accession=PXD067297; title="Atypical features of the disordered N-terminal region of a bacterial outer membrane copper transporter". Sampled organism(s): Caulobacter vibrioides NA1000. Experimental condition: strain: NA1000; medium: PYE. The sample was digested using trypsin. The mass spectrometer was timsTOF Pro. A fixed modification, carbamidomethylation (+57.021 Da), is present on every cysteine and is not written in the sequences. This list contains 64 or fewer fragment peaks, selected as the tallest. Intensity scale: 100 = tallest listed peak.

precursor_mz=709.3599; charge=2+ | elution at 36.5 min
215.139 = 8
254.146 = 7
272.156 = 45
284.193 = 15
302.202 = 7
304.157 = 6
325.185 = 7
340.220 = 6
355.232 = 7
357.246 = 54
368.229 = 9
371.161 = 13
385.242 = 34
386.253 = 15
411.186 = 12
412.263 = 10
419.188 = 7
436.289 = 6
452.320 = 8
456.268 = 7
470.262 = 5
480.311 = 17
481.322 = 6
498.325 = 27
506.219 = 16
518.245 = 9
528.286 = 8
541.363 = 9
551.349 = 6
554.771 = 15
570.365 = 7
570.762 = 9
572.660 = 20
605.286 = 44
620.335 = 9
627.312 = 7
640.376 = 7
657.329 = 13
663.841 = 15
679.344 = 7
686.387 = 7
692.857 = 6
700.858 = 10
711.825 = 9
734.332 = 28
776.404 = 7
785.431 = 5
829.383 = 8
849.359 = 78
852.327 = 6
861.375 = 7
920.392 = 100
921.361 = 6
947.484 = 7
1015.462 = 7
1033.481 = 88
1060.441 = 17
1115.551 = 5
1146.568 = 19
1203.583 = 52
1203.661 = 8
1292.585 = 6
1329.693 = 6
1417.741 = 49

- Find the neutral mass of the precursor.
  (m/z − 1.00728) × 2 = 1416.705 Da.

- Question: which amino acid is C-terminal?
  It is arginine (R).

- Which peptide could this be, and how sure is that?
  TLGLLADEVSDER
Confidence in the match: near certain

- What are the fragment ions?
  304.157: y2
419.188: y3
506.219: y4
605.286: y5
734.332: y6
849.359: y7
920.392: y8
1033.481: y9
1146.568: y10
1203.583: y11
215.139: b2
272.156: b3
385.242: b4
498.325: b5
1015.462: y9-H2O
254.146: b3-H2O
480.311: b5-H2O
551.349: b6-H2O
357.246: a4
700.858: prec-NH3++
355.232: int. GLLA

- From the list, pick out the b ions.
  b2, b3, b4 and b5.

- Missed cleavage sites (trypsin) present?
  No missed cleavages.

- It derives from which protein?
  Arsenate reductase (CCNA_01571, A0A0H3C8A8), residues 72 to 84.

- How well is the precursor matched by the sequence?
  Compared with the calculated m/z (709.3621), the error amounts to -3.1 ppm.